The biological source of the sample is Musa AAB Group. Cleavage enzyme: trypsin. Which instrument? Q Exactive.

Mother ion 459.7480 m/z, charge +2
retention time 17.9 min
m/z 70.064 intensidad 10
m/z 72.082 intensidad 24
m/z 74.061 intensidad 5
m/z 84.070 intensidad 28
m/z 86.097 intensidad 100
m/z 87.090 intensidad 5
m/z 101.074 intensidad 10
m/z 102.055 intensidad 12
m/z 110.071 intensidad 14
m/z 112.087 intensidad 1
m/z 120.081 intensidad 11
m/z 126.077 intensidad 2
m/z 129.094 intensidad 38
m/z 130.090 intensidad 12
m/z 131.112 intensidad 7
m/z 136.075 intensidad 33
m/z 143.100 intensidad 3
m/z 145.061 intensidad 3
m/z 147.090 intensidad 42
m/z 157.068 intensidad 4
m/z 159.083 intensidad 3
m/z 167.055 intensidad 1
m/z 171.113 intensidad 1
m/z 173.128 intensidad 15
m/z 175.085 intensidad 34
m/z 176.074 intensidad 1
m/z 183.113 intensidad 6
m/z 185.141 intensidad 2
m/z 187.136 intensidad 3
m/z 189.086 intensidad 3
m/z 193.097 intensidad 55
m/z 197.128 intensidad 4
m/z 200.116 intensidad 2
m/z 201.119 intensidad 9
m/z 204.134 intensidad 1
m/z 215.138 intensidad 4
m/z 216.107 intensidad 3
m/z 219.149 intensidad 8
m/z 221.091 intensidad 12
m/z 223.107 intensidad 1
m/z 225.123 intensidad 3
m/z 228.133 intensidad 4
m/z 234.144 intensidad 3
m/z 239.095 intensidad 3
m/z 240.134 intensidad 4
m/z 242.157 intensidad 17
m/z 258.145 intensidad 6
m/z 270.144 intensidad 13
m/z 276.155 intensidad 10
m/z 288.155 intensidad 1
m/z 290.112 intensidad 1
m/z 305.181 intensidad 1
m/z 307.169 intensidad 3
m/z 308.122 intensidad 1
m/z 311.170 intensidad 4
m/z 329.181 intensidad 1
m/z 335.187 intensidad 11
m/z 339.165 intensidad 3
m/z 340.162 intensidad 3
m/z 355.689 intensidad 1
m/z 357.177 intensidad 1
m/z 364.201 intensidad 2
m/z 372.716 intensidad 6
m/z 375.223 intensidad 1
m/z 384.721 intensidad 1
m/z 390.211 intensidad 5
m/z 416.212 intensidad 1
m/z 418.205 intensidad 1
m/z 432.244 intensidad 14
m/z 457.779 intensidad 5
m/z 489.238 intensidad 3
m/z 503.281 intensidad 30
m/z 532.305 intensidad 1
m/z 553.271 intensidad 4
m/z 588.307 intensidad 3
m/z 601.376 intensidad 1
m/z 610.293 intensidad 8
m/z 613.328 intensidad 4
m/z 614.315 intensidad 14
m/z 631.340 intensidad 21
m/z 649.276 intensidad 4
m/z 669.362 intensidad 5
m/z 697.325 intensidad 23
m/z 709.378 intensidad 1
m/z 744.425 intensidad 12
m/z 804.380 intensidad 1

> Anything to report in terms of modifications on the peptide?
The answer is no.

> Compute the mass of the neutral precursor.
M = (m/z − 1.00728) × 2 = 917.481 Da.

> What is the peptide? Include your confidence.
{"SSLQAGVEK": "99%"}

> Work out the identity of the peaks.
- 276.155: y2
- 375.223: y3
- 432.244: y4
- 503.281: y5
- 631.340: y6
- 744.425: y7
- 372.716: y7++
- 288.155: b3
- 416.212: b4
- 258.145: y2-H2O
- 613.328: y6-H2O
- 614.315: y6-NH3
- 307.169: y6-H2O++
- 364.201: y7-NH3++
- 270.144: b3-H2O
- 228.133: AGV internal
- 311.170: SLQ-H2O internal
- 329.181: SLQ internal
- 357.177: AGVE internal
- 72.082: V immonium
- 86.097: L/I immonium
- 102.055: E immonium
Likely interfering peptide: GYSGYNTR, charge 2, m/z 459.21; its peaks: b2 221.091, b3 308.122, y3 390.211, y4 553.271, y5 610.293, y6 697.325